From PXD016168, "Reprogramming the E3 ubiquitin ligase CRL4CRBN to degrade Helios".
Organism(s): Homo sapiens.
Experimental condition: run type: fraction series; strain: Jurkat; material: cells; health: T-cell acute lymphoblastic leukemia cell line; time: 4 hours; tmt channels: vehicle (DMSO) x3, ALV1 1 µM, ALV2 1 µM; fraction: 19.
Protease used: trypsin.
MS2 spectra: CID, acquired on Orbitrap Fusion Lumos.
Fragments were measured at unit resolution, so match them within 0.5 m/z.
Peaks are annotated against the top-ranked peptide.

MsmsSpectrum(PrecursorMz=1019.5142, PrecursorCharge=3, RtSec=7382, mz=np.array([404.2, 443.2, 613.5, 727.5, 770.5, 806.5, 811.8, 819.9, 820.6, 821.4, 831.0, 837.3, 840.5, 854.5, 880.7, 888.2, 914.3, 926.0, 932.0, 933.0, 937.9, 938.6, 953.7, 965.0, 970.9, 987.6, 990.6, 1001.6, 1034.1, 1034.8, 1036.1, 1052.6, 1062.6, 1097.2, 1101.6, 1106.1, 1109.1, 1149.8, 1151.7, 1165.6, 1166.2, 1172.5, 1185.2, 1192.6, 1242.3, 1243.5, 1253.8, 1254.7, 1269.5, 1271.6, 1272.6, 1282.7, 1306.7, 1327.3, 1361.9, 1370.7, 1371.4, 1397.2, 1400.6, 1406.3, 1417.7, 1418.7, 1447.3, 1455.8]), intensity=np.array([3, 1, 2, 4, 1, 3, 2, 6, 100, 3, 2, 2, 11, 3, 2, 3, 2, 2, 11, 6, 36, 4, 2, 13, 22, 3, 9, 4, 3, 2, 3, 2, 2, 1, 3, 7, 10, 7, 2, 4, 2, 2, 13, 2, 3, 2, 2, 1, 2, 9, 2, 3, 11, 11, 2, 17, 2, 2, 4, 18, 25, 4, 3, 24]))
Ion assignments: 1192.6 y12; 1417.7 y14; 888.2 y15²⁺; 953.7 y16²⁺; 1109.1 y19²⁺; 1165.6 y20²⁺; 1327.3 y23²⁺; 404.2 b2; 727.5 b5; 840.5 b6; 1282.7 b10; 820.6 b11²⁺; 1034.1 b15²⁺; 1062.6 b16²⁺; 1106.1 b17²⁺; 1149.8 b18²⁺; 1185.2 b19²⁺; 1242.3 b20²⁺; 1306.7 b21²⁺; 1406.3 b23²⁺; 1455.8 b24²⁺; 1400.6 y14-NH3; 937.9 b7 or b23³⁺; 990.6 y10 or b14²⁺; 1370.7 y24²⁺ or b22²⁺; 1418.7 y14+i
Leading candidate: (tmt)-SSPPELPDVMK(tmt)PQDSGSSANEQAVQ, probability 99%
Formula: C123[13C]8H212N32[15N]2O47S
Precursor error: +1.1 ppm
Explained intensity: 71%
Protein: Elongin-B (ELOB, Q15370)
Location: 94-118
Protein's organism: Homo sapiens
Observed mass: 3055.521 Da